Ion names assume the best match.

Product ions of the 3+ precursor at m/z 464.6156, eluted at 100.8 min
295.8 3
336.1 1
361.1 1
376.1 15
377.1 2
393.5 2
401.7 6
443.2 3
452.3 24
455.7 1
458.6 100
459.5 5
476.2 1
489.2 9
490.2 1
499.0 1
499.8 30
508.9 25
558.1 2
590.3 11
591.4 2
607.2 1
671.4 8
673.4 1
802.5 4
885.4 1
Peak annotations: 295.8: y3++ | 376.1: y1 | 377.1: y1 isotope | 401.7: b5++ | 443.2: b6-H2O++ | 452.3: b6++ | 458.6: parent-H2O+++ | 489.2: y2 | 490.2: y2 isotope | 499.8: b7-H2O++ | 508.9: b7++ | 590.3: y3 | 591.4: y3 isotope | 671.4: b4 | 802.5: b5
Likeliest peptide: (tmt)-EAQLMTLK(tmt)
Assignment confidence: 0.99
Modifications: a TMT 6/10/11-plex tag on the N-terminus and a TMT 6/10/11-plex tag on K8
Molecular formula: C56[13C]8H112N12[15N]2O17S
Share of listed intensity explained: 93%
Backbone bonds with an ion: 4 of 7
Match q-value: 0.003
Protein's organism: Mus musculus
Order taken from the database: E1-L4

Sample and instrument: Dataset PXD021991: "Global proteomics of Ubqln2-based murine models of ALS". The study covers Homo sapiens and Mus musculus. Conditions of this sample: material: hippocampus; tmt channels: Ubqln2 knockout and wild type littermates mixed; method: TMT10-plex SPS-MS3, Orbitrap Fusion; fraction: 10. The proteins were cleaved with trypsin. Fragment ions were generated by CID. The fragment scans are low resolution (about ±0.5 m/z).